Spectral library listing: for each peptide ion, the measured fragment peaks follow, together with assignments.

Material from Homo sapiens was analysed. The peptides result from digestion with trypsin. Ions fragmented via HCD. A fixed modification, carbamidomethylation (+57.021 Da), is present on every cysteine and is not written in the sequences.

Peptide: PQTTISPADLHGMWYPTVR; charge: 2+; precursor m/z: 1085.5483
110.072	26	H immonium
120.081	25	?
129.102	30	?
136.076	24	Y immonium
138.055	23	?
147.113	13	?
159.092	9	W immonium
173.129	9	?
175.119	44	y1
185.092	9	?
197.129	8	?
199.181	43	?
201.124	8	?
203.103	9	?
204.087	8	?
213.087	9	?
218.150	11	?
226.119	56	b2
227.176	45	?
231.098	34	?
244.093	8	?
296.124	9	?
309.156	10	b3-H2O
310.213	13	?
314.134	9	?
327.167	37	b3
328.223	13	?
329.181	11	?
332.145	12	?
346.209	13	?
384.190	8	?
410.205	11	b4-H2O
428.213	24	b4
439.255	8	?
457.267	10	?
461.235	23	?
472.289	23	y4
513.304	8	?
523.287	11	b5-H2O
558.205	9	?
576.215	10	?
610.323	8	b6-H2O
635.357	20	y5
647.300	45	?
776.343	27	?
875.382	9	?
887.373	10	?
905.383	55	?
988.461	8	?
1009.492	31	y8
1041.588	25	?
1050.524	24	?
1051.528	25	?
1068.443	100	?
1146.557	21	y9
1181.534	55	?
1259.630	22	y10
1367.613	24	?
1374.659	8	y11
1482.640	29	?
1542.752	64	y13
1612.688	9	?
1629.784	42	y14
1712.731	22	?
P(correct): 90%

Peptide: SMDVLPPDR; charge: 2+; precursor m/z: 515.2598
110.072	2	?
117.793	1	?
132.419	2	?
134.994	2	?
143.083	29	?
145.033	10	?
166.966	2	?
168.389	1	?
175.092	2	?
175.121	21	y1
177.006	3	?
185.166	8	internal VL-CO
187.109	5	internal DV-CO
191.086	25	a2
198.505	2	?
213.161	11	internal VL
215.104	3	internal DV
219.082	13	b2
232.593	2	?
239.045	4	?
239.887	3	?
247.078	2	internal MD
250.421	2	?
259.172	4	?
287.147	2	?
313.099	3	?
327.166	3	?
334.109	45	b3
348.053	3	?
357.012	9	?
385.048	3	?
387.201	2	y3
397.154	2	?
397.209	2	?
405.184	10	a4
414.044	3	?
414.469	2	?
424.223	3	?
433.177	14	b4
440.214	3	?
441.206	10	?
442.048	2	?
447.194	3	?
458.219	8	?
459.214	32	?
464.961	8	?
466.247	5	y4-H2O
467.232	4	y4-NH3
471.101	4	?
484.255	100	y4
484.325	4	?
496.277	20	?
497.268	96	?
503.165	3	?
597.340	41	y5
602.648	3	?
604.342	4	?
696.413	17	y6
703.415	4	?
811.434	41	y7
816.499	14	?
820.418	4	?
P(correct): 99%

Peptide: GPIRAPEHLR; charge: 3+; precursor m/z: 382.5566
101.072	11	?
110.072	51	H immonium
112.087	8	R-NH3 immonium
115.087	9	?
120.081	6	?
127.087	56	a2
129.103	17	?
130.087	9	?
136.076	41	?
137.117	7	?
147.113	14	?
155.082	24	b2
155.127	15	?
157.134	12	?
172.072	6	?
175.119	42	y1
183.149	6	?
185.128	12	?
201.124	6	?
204.135	10	?
204.697	10	?
204.703	10	?
209.092	12	?
212.637	7	b4²⁺
213.135	25	y3²⁺
218.150	19	?
234.158	8	?
237.087	7	?
237.124	50	?
248.156	6	b5²⁺
253.166	9	?
261.164	7	?
268.211	10	?
282.685	6	?
283.175	6	?
288.203	33	y2
296.682	7	b6²⁺
309.201	9	?
331.234	9	?
357.545	7	?
363.549	33	y9³⁺
365.692	7	?
424.267	10	b4
425.262	45	y3
431.237	7	y7-NH3²⁺
432.727	10	?
439.751	24	y7²⁺
440.737	8	?
441.732	65	?
467.309	6	?
487.288	15	y8-H2O²⁺
494.298	28	?
496.294	100	y8²⁺
521.763	7	?
523.264	30	?
544.820	15	y9²⁺
554.305	20	y4
567.325	8	?
580.356	7	?
598.298	6	?
650.388	9	?
651.359	15	y5
693.405	8	a7
721.400	19	b7
P(correct): 99%